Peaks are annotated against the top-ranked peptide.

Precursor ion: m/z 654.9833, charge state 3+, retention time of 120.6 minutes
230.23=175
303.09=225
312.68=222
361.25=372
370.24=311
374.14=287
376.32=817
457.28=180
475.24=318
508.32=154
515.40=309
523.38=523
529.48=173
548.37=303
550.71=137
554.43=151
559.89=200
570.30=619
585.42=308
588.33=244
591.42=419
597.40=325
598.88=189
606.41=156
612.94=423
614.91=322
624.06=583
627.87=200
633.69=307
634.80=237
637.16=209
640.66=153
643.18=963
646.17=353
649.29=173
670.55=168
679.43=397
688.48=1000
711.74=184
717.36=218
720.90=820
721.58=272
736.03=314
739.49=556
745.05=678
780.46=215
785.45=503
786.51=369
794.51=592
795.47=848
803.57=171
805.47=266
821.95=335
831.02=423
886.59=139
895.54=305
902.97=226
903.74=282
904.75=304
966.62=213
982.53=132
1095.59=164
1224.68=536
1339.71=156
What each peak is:
* 303.09 = b2
* 312.68 = y3 2+
* 370.24 = y4 2+
* 374.14 = b3
* 376.32 = y1
* 457.28 = b4-H2O
* 475.24 = b4
* 523.38 = y2
* 548.37 = b9 2+
* 554.43 = y12 3+
* 559.89 = y7 2+
* 570.30 = b5-H2O
* 588.33 = b5
* 597.40 = y13 3+
* 606.41 = y3-H2O
* 612.94 = b10 2+
* 624.06 = y8 2+
* 649.29 = precursor-H2O 3+
* 670.55 = b11 2+
* 688.48 = y9 2+
* 717.36 = b6
* 720.90 = b12 2+
* 739.49 = y4
* 745.05 = y10 2+
* 794.51 = b13 2+
* 795.47 = y11 2+
* 831.02 = y12 2+
* 886.59 = y13-H2O 2+
* 895.54 = y13 2+
* 982.53 = b8
* 1095.59 = b9
* 1224.68 = b10
* 1339.71 = b11
ID: [Acetyl]-MEATLEQHLEDTM[Oxidation]K[TMT6plex]
Confidence: 0.99
Elemental formula: C79[13C]4H136N19[15N]O30S2 | Intensity explained: 59% | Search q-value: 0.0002 | Observed mass: 1961.928 Da

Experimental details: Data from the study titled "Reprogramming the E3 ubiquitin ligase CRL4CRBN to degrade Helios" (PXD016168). Organism of origin: Homo sapiens. Peptides were produced with trypsin as the protease. How were the spectra acquired? On Orbitrap Fusion Lumos, using CID. Low-resolution MS/MS; allow 0.5 m/z on fragment masses.